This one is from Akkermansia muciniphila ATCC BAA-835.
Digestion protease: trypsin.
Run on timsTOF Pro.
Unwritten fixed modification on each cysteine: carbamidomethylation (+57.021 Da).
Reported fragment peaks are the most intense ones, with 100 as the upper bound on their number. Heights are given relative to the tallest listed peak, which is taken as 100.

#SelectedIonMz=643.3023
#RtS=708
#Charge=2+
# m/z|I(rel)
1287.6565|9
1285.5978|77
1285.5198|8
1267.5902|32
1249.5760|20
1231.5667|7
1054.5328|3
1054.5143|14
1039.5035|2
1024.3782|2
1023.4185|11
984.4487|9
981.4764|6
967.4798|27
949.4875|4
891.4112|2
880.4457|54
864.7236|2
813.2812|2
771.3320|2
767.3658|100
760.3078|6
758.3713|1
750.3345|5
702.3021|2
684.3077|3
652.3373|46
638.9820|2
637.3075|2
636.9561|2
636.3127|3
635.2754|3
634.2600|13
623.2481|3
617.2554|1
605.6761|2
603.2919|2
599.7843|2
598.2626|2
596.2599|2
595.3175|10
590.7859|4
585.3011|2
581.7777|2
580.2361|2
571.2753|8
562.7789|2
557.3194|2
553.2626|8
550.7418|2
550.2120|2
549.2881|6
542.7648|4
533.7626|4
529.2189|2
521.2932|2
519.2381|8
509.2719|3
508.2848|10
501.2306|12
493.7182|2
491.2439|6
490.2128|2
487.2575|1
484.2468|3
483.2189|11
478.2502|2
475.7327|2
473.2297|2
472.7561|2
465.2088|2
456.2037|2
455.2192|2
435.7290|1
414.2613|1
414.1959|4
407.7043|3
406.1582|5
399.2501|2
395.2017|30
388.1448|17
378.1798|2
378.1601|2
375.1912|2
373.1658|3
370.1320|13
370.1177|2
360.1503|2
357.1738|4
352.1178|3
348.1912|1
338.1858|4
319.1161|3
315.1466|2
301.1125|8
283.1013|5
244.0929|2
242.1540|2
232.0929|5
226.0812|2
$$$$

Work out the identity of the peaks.
b3 = 232.09, b4-H2O = 301.11, y2 = 338.19, a5 = 378.16, y3-NH3 = 378.18, b5-H2O = 388.14, y3 = 395.20, b5 = 406.16, y9-NH3(2+) = 475.73, y9(2+) = 484.25, a6 = 491.24, b6-H2O = 501.23, y4 = 508.28, b6 = 519.24, y11(2+) = 571.28, y12-H2O(2+) = 590.79, y5 = 595.32, y12(2+) = 599.78, b7 = 634.26, y6 = 652.34, y7-NH3 = 750.33, b9-H2O = 760.31, y7 = 767.37, y8 = 880.45, b10 = 891.41, y9 = 967.48, y10 = 1054.51, parent = 1285.60

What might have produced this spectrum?
1. SGSSSIN[Deamidated]GSIGYR: 99%

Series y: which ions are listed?
y2, y3, y4, y5, y6, y7, y8, y9, y10, y11 and y12.

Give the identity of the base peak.
m/z 767.3658 is assigned as y7, that is, the last 7 residues (NGSIGYR), charge 1+.

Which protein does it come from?
Outer membrane autotransporter barrel domain protein (Amuc_1537, B2ULH1), residues 3137 to 3149.